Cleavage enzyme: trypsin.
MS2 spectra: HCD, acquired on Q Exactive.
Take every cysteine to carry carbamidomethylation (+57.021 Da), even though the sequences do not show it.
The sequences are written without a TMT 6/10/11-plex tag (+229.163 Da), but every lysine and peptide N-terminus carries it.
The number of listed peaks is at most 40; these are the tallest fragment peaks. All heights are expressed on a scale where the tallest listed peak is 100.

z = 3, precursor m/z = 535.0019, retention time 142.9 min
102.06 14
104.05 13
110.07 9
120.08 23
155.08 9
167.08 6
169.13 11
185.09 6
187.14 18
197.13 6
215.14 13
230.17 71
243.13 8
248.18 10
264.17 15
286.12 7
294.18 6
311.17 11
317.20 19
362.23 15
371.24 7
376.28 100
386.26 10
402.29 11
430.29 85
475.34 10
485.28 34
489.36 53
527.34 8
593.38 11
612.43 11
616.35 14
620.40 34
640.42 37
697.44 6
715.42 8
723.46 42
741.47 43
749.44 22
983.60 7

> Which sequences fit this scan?
SLPITIEMLK (firm)

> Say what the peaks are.
102.06 (E immonium) | 104.05 (M immonium) | 187.14 (int. IT-CO) | 197.13 (int. IT-H2O) | 215.14 (int. IT) | 230.17 (intact tag) | 243.13 (int. IE) | 317.20 (b1+) | 376.28 (y1+) | 402.29 (a2+) | 430.29 (b2+) | 489.36 (y2+) | 527.34 (b3+) | 612.43 (a4+) | 620.40 (y3+) | 640.42 (b4+) | 723.46 (b5-H2O+) | 741.47 (b5+) | 749.44 (y4+) | 983.60 (b7+)